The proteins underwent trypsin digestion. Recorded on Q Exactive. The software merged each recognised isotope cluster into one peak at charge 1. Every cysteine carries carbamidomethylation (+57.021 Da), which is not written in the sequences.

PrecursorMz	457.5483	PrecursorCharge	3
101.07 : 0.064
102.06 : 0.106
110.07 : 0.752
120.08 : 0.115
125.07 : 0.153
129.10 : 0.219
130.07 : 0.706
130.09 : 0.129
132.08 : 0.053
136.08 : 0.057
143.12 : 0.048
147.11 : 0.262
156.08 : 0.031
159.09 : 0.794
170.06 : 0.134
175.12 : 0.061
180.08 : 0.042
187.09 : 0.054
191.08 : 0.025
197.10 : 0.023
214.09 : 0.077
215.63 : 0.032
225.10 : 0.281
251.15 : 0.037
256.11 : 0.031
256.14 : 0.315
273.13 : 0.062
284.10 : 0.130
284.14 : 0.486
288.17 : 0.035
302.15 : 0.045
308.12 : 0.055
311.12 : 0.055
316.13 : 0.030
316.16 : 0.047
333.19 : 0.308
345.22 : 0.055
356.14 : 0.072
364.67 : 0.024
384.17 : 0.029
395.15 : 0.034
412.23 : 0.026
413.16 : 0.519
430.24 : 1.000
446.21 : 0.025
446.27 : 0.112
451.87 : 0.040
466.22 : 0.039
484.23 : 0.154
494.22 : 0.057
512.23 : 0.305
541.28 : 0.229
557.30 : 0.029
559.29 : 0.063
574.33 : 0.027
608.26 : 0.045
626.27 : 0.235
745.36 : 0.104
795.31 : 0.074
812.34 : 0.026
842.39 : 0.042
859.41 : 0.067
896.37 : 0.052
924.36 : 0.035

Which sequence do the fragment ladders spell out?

At charge 3+, a precursor m/z of 457.5483 gives a neutral mass of 1369.623 Da.

y ions read from the C-terminal end; the starting point is water plus a proton (19.018):
y1 147.11: +128.09 = K
y2 333.19: +186.08 = W
y3 430.24: +97.05 = P
y4 559.29: +129.05 = E
y5 745.36: +186.07 = W
y6 859.41: +114.05 = N
Gap between the last y ion and the whole peptide (MH+): 511.22 = an unresolved gap

b-ion series, N-terminus onward, starting at 1.007 (a proton):
b2 225.10: +224.09 = a gap that may be H + S (this step gives no order)
b3 356.14: +131.04 = M
b4 413.16: +57.02 = G
b5 512.23: +99.07 = V
b6 626.27: +114.04 = N

Together the steps give [gap 224.09]MGVNWEPWK, with each open stretch written as its mass.

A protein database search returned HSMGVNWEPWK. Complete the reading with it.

224.09 = HS (calculated 224.091)
Peptide mass: 1369.624 Da (calculated).

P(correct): 0.99
Interpreted peaks:
mz,ion
102.06,Imm-E
110.07,Imm-H
129.10,y1-H2O
130.09,y1-NH3
147.11,y1
159.09,Imm-W
197.10,a2
215.63,y3²⁺
225.10,b2
256.14,PW-CO internal
284.14,PW internal
316.13,WE internal
316.16,y2-NH3
333.19,y2
356.14,b3
364.67,y5-NH3²⁺
412.23,y3-H2O
413.16,b4
430.24,y3
451.87,prec-NH3³⁺
484.23,a5
494.22,b5-H2O
512.23,b5
541.28,y4-H2O
559.29,y4
608.26,b6-H2O
626.27,b6
745.36,y5
842.39,y6-NH3
859.41,y6
924.36,b8-NH3